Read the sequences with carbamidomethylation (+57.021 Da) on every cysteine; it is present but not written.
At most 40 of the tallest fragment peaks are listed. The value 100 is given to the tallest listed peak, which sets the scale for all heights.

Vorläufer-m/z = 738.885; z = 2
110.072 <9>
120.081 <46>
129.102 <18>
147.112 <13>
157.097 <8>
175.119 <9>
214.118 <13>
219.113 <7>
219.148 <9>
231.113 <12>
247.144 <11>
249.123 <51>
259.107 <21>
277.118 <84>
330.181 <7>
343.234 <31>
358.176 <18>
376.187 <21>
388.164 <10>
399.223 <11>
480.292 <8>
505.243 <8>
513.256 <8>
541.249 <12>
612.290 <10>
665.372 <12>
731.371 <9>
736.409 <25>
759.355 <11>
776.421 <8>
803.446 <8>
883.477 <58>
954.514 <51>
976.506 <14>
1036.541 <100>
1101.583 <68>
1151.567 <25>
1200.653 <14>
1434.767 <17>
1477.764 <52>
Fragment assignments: imm. H (110.07), imm. F (120.08), y1-H2O (129.10), y1 (147.11), internal FA (219.11), internal FV-CO (219.15), internal FV (247.14), a2 (249.12), b2-H2O (259.11), b2 (277.12), y3 (343.23), b3-H2O (358.18), b3 (376.19), y4 (480.29), b4-H2O (505.24), y6 (665.37), y7 (736.41), y8 (883.48), y9 (954.51), y10 (1101.58), y11 (1200.65)
Sequence: EFVFAFANAHPVK 99%
Mods: none
Bond coverage: 9 of 12
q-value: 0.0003
Protein: Perilipin (NEMVEDRAFT_v1g237612, A7SZB9)
Protein's organism: Nematostella vectensis
Observed mass: 1475.755 Da

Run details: In terms of species, the sample is from Nematostella vectensis. Digestion was done with trypsin. Acquisition was done on Q Exactive. These are deconvoluted peaks, so an ion of higher charge, the precursor included, can appear at its 1+ m/z.